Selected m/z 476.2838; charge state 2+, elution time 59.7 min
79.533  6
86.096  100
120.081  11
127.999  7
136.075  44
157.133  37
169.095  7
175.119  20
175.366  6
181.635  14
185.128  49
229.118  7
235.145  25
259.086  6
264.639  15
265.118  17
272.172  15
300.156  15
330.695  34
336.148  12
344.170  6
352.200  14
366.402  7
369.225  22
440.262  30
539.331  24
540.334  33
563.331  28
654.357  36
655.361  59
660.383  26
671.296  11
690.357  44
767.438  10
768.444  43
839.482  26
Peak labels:
| m/z | ion |
|---|---|
| 86.10 | imm L/I |
| 157.13 | a2 |
| 175.12 | y1 |
| 185.13 | b2 |
| 229.12 | internal-LD |
| 272.17 | y2 |
| 300.16 | internal-ALD |
| 352.20 | y3-17 |
| 369.23 | y3 |
| 440.26 | y4 |
| 539.33 | y5 |
| 654.36 | y6 |
| 767.44 | y7 |
Leading candidate: IALDVAPPR (0.99)
Calculated monoisotopic mass: 950.5549 Da
Precursor mass error: -2.0 ppm
Explained intensity: 44%
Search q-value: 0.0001
Residues whose order the peaks leave open: I1-A2

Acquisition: The analysed material came from Arabidopsis thaliana. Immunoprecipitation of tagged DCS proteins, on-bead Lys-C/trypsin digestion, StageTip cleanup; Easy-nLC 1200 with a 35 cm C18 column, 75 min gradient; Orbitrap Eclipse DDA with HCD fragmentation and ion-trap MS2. Sample conditions: genotype: DCS1 overexpression (YFP tag); treatment: immunoprecipitation bait DCS1 (YFP tag). The enzyme used for digestion was trypsin. Fragmentation type: HCD.